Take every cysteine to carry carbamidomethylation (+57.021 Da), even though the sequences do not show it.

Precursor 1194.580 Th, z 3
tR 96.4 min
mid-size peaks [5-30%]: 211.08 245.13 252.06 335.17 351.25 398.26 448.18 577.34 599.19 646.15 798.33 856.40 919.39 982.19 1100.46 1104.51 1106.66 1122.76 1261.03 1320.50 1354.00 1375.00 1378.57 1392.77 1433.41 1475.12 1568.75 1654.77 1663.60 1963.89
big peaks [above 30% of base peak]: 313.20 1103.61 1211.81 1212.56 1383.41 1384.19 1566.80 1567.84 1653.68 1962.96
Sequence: IGYNPATVPFVPISGWHGDN(-17.03)MLEPSPNMPWFK (unlikely)
Observed mass: 3580.718 Da
Peak labels: b4 at 448.18; y4 at 577.34; b6-NH3 at 599.19; b8-H2O at 798.33; y7 at 919.39; y9 at 1103.61; y9 M+1 at 1104.51; y21²⁺ at 1211.81; y24-H2O²⁺ or y24-NH3²⁺ at 1375.00; y24²⁺ at 1383.41; y25²⁺ at 1433.41; y26-H2O²⁺ or y26-NH3²⁺ at 1475.12; y28²⁺ at 1567.84

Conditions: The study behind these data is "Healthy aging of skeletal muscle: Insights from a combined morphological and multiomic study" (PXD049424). The sample material stems from Homo sapiens. Recorded for this sample: material: skeletal muscle biopsy; clinical group: healthy (no neuromuscular disorder); extract: whole tissue protein lysate, tryptic digest. For digestion, trypsin was used. MS instrument: Orbitrap Fusion Lumos | fragmentation: HCD. Fragment m/z values are accurate only to about 0.5.